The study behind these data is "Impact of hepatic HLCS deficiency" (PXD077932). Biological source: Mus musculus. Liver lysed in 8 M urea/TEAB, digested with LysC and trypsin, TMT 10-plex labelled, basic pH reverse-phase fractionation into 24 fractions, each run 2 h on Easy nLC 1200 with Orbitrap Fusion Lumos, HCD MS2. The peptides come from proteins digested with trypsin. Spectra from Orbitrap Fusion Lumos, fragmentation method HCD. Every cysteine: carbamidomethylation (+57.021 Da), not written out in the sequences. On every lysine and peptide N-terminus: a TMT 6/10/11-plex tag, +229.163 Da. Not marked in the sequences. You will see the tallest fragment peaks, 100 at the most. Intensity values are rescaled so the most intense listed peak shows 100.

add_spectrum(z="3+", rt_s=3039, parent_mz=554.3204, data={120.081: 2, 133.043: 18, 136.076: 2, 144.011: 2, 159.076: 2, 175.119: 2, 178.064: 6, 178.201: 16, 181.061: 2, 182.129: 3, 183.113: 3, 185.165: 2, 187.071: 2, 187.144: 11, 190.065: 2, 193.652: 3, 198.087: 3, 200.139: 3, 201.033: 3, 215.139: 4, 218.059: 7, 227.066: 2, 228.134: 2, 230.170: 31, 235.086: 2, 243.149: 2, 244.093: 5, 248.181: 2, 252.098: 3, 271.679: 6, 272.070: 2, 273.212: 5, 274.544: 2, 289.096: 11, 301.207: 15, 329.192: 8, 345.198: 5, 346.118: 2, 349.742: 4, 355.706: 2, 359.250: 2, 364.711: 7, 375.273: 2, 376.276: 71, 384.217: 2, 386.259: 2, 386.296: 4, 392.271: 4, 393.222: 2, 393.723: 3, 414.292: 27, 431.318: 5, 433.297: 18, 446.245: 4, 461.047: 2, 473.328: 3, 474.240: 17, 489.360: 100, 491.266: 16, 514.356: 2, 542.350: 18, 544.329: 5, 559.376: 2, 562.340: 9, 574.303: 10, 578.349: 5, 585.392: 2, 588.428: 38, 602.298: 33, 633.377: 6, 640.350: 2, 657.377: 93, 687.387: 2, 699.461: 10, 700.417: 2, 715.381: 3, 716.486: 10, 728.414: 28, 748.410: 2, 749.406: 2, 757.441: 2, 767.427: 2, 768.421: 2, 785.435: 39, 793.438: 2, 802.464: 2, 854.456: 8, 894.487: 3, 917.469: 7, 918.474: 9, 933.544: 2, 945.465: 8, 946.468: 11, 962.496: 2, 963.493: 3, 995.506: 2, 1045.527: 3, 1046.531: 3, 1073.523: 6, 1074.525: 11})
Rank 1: AIQDAGCQVLK (confidence 0.99)
Molecular formula: C66[13C]8H127N17[15N]2O21S
Explained intensity: 64%
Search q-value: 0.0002
Protein: Indolethylamine N-methyltransferase (Inmt, P40936)
Position in protein: 225-235
Species: Mus musculus
Interpreted peaks:
immonium C(cam)	133.043
int. DA-CO	159.076
int. DA	187.071
int. GC-CO	190.065
int. QV-CO	200.139
int. GC	218.059
int. QV	228.134
tag ion	230.170
int. QD	244.093
a1+	273.212
int. CQ	289.096
b1+	301.207
int. GCQ	346.118
y1-NH3+	359.250
y1+	376.276
a2+	386.296
b2+	414.292
y2+	489.360
a3+	514.356
b3+	542.350
y3+	588.428
b4-NH3+	640.350
b4+	657.377
y4-NH3+	699.461
a5+	700.417
y4+	716.486
b5+	728.414
a6+	757.441
b6-H2O+	767.427
b6+	785.435
a7+	917.469
y6+	933.544
b7+	945.465
a8+	1045.527
a8+ M+1	1046.531
b8+	1073.523